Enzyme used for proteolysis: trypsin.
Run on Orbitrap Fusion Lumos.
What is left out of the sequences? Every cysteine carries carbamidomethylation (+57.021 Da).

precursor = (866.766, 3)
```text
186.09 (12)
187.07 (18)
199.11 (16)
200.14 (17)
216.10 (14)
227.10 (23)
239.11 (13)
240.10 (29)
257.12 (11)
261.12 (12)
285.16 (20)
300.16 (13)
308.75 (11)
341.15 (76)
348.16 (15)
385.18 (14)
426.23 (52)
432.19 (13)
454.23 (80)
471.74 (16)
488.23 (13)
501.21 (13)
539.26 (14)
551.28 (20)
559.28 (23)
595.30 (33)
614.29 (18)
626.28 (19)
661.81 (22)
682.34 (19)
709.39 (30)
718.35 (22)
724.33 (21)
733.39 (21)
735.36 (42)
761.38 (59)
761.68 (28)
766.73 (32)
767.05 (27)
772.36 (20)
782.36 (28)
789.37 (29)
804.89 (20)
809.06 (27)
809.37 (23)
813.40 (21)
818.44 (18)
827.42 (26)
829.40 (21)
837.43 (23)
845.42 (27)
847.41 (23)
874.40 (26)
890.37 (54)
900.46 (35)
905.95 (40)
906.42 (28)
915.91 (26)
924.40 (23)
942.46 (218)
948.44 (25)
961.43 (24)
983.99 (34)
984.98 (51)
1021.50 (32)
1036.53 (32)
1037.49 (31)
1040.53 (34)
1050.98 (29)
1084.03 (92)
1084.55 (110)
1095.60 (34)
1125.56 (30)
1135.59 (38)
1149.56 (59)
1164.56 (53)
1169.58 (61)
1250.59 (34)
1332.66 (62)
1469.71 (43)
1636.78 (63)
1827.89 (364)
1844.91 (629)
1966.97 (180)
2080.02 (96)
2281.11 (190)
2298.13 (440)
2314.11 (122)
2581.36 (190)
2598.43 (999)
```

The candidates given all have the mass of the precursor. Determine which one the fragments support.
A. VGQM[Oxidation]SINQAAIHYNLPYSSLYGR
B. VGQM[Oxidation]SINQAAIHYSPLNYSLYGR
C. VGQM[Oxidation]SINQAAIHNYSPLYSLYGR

Candidate A.

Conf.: confident
Assignments: 285.16 b3 | 385.18 internal NQAA | 432.19 b4 | 471.74 y8(2+) | 501.21 b5-18 | 614.29 b6-18 | 682.34 y6 | 735.36 y12(2+) | 772.36 b14(2+) | 827.42 y14(2+) | 845.42 y7 | 874.40 b8 | 942.46 y8 | 983.99 y17(2+) | 1037.49 b19-17(2+) | 1040.53 y18(2+) | 1084.03 y19(2+) | 1169.58 y10 | 1332.66 y11 | 1469.71 y12 | 1636.78 y14-17 | 1966.97 y17 | 2080.02 y18 | 2314.11 y20